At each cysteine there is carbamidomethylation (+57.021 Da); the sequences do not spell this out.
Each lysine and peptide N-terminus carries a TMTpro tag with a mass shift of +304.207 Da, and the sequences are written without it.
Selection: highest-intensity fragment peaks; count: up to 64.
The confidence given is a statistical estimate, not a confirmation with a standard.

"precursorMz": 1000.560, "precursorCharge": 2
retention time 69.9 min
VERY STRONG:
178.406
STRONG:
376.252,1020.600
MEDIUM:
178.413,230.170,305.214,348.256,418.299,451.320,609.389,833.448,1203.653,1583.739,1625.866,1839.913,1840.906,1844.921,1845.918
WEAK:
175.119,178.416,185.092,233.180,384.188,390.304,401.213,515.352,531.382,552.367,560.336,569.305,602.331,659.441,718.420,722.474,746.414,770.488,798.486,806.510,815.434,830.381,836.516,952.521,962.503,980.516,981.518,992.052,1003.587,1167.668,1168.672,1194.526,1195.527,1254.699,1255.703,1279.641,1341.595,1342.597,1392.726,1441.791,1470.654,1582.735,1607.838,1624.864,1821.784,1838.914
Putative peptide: APSWSFPSNLGTK
How sure: confident, 99%
Other candidates: -
Chemical formula: C80[13C]14H144N18[15N]4O25
Theoretical neutral mass: 1999.1024 Da
Explained intensity: 37%
Backbone bonds with an ion: 10 of 12
From protein: Diphthine methyltransferase (DPH7, Q9BTV6)
Protein's organism: Homo sapiens
Measured neutral mass: 1999.105 Da
Order not shown by the fragments: P2-S3, P7-S8
Peak labels:
m/z 305.21: whole tag
m/z 348.26: a1
m/z 376.25: b1
m/z 451.32: y1
m/z 552.37: y2
m/z 560.34: b3
m/z 609.39: y3
m/z 718.42: a4
m/z 722.47: y4
m/z 746.41: b4
m/z 815.43: b5-H2O
m/z 833.45: b5
m/z 836.52: y5
m/z 952.52: a6
m/z 962.50: b6-H2O
m/z 980.52: b6
m/z 981.52: b6 isotope
m/z 992.05: prec-NH3++
m/z 1020.60: y7
m/z 1167.67: y8
m/z 1254.70: y9
m/z 1607.84: y12-NH3
m/z 1624.86: y12

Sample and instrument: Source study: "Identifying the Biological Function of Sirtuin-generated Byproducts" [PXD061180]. The sample derives from Homo sapiens. Sample conditions: strain: HCT116; material: cell lysate; extract: soluble fraction after 48-58 °C heat gradient; multiplexed treatments: water control, O-acetyl-ADP-ribose, ADP-ribose, nicotinamide, NAD, AMP (1 mM each). The sample was digested using trypsin. Setup: Orbitrap Fusion Lumos, HCD.